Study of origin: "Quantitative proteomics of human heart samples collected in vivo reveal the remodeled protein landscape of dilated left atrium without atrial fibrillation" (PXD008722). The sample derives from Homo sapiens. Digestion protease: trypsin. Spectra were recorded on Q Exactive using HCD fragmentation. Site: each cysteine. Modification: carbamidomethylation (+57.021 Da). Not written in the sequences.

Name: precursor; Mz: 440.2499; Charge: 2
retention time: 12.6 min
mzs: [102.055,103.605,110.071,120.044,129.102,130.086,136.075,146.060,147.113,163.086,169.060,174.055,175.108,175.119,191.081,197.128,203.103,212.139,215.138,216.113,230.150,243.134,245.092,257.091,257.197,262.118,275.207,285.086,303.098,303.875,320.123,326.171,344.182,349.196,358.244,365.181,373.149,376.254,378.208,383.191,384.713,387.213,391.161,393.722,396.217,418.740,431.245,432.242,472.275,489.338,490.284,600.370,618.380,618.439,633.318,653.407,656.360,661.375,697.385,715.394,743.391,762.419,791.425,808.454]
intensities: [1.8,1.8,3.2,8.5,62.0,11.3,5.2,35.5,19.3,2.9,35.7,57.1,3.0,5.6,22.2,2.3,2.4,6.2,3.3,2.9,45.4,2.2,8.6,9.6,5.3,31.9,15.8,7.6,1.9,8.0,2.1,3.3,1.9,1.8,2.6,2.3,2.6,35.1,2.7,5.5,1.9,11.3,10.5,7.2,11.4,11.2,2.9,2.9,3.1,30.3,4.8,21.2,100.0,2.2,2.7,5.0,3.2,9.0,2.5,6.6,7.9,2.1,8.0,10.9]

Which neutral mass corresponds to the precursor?
Computed: 878.485 Da. Method: (m/z − 1.00728) × 2.

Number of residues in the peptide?
It contains 7 residues.

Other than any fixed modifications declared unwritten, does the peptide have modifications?
Affirmative: oxidation to kynurenine on W2.

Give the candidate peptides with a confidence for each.
AW[+3.9949]EITKK (high, 90%)

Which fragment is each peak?
mz,ion
618.380,y5
129.102,y1-H2O
230.150,int. TK
376.254,y3
262.118,b2
489.338,y4
600.370,y5-H2O
147.113,y1
275.207,y2
396.217,y6-NH3^2
130.086,y1-NH3
808.454,y6
391.161,b3
791.425,y6-NH3
212.139,int. TK-H2O
257.197,y2-H2O
215.138,int. IT
326.171,int. EIT-H2O
472.275,int. EITK
431.245,p-H2O^2
373.149,b3-H2O
358.244,y3-H2O
197.128,int. IT-H2O
243.134,int. EI
320.123,int. W[+3.9949]E
344.182,int. EIT
102.055,imm E

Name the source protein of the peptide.
Glycogen phosphorylase, brain form (PYGB, P11216), residues 365 to 371.